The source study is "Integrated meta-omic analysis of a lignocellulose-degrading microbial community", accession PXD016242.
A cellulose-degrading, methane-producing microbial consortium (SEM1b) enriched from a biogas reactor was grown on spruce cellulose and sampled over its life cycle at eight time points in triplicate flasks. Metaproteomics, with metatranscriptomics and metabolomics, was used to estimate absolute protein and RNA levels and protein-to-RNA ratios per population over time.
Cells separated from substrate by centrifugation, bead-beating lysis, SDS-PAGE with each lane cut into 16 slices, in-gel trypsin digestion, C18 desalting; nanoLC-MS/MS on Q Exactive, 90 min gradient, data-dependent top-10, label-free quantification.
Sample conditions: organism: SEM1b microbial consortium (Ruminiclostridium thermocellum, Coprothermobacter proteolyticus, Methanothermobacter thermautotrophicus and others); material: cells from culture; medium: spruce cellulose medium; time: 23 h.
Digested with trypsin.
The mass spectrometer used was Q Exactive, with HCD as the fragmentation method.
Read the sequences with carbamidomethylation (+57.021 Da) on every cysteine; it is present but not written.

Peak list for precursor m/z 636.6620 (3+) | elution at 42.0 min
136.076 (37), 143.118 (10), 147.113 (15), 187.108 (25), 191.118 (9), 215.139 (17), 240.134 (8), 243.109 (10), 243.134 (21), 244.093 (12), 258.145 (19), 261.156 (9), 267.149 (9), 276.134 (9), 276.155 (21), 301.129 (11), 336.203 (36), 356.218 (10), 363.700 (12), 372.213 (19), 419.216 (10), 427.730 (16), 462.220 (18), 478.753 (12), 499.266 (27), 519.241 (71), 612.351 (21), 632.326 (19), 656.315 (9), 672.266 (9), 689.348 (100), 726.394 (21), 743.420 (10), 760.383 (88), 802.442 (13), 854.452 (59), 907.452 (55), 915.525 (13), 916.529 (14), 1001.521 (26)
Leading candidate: VVHYINQFFAGIGGEEK [99%]
PTMs: none; Molecular formula: C89H130N22O25; Calculated monoisotopic mass: 1906.9577 Da; Mass error: +3.4 ppm; Share of listed intensity explained: 77%; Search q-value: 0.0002; Protein: Glycine reductase (SAMN05660923_01936, A0A1H3A0K6); Residues: 6-22; Species: Tepidimicrobium xylanilyticum; Precursor neutral mass: 1906.964 Da
Peak labels: {"147.11": "y1 +K", "276.16": "y2 +E", "462.22": "y4 +GE", "519.24": "y5 +G", "632.33": "y6 +I", "689.35": "y7 +G", "760.38": "y8 +A", "907.45": "y9 +F", "336.20": "b3 +VVH", "499.27": "b4 +Y", "612.35": "b5 +I", "726.39": "b6 +N", "363.70": "b6++", "854.45": "b7 +Q", "427.73": "b7++", "1001.52": "b8 +F", "258.15": "y2-H2O", "419.22": "b7-NH3++", "243.11": "int. NQ", "244.09": "int. GGE", "276.13": "int. QF", "301.13": "int. HY", "136.08": "imm. Y"}